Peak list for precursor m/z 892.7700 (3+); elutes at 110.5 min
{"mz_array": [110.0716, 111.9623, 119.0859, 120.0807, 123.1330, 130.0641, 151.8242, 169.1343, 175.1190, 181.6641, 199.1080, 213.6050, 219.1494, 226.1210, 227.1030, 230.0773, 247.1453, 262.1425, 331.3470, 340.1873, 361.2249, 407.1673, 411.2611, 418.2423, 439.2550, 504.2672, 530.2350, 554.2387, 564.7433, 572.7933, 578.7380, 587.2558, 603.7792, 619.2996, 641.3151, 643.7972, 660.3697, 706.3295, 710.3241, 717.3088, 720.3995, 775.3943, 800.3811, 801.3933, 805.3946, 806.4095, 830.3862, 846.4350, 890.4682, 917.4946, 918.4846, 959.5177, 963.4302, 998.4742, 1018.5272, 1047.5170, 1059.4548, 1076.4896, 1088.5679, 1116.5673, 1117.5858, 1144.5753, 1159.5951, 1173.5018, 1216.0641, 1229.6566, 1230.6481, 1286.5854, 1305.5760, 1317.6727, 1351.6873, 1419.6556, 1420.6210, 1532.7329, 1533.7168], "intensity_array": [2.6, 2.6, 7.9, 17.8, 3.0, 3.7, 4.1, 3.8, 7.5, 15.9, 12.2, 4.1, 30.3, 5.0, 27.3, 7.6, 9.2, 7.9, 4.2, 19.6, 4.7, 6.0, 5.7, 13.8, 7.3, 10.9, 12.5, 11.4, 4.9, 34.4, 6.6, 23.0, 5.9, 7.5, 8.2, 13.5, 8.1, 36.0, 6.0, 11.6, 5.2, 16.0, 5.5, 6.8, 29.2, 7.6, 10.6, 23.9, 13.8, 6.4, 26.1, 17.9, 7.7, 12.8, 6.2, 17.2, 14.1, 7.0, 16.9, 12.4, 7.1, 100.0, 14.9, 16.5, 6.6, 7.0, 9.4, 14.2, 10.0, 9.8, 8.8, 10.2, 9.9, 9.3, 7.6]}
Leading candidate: VFPGDHFYLNDNLPELVSDIEDK, high, 99%
PTMs: none
Elemental formula: C122H178N28O40
Share of listed intensity explained: 51%
Cleavages seen: 13 of 22
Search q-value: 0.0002
Protein: Thioesterase TesA (tesA, P9WQD5)
Location: 231-253
Organism: Mycobacterium tuberculosis
Measured neutral mass: 2675.288 Da
Residues whose order the peaks leave open: V1-F2, P3-F7, L9-D11, I20-E21, D22-K23
Assignments: 110.07 [imm(H)], 120.08 [imm(F)], 199.11 [PE-CO internal], 219.15 [a2], 227.10 [PE internal], 230.08 [ND internal], 247.15 [b2], 262.14 [y2], 340.19 [LPE internal], 407.17 [PGDH internal], 439.26 [PELV internal], 504.27 [y4], 554.24 [PGDHF internal], 572.79 [y10^2+], 619.30 [y5], 641.32 [PELVSD internal], 706.33 [y6], 710.32 [b12^2+], 800.38 [b7], 805.39 [y7], 918.48 [y8], 963.43 [b8], 1047.52 [y9], 1144.58 [y10], 1305.58 [b11], 1419.66 [b12], 1532.73 [b13]
Probable co-eluting peptide: LRAEAFTTPELMSAAEIADELGVSR (3+, m/z 893.12): 175.12 [y1], 418.24 [y4], 660.37 [y6], 775.39 [y7], 846.44 [y8], 959.52 [y9], 1088.57 [y10], 1116.57 [b10], 1159.60 [y11], 1229.66 [b11], 1317.67 [y13]

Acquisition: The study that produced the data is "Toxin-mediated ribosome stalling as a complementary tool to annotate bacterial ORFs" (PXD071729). Sampled organism(s): Mycobacterium tuberculosis H37Rv. The study uses induction of the ribosome-stalling toxin VapC4 in Mycobacterium tuberculosis to find newly synthesized proteins and help annotate open reading frames. A vapC4 expression plasmid was induced (or not) with anhydrotetracycline in a parental strain and a vapBC4 deletion strain, and nascent proteins were labelled and enriched. Digestion of the proteins employed trypsin. The mass spectrometer used for acquisition was Orbitrap Eclipse.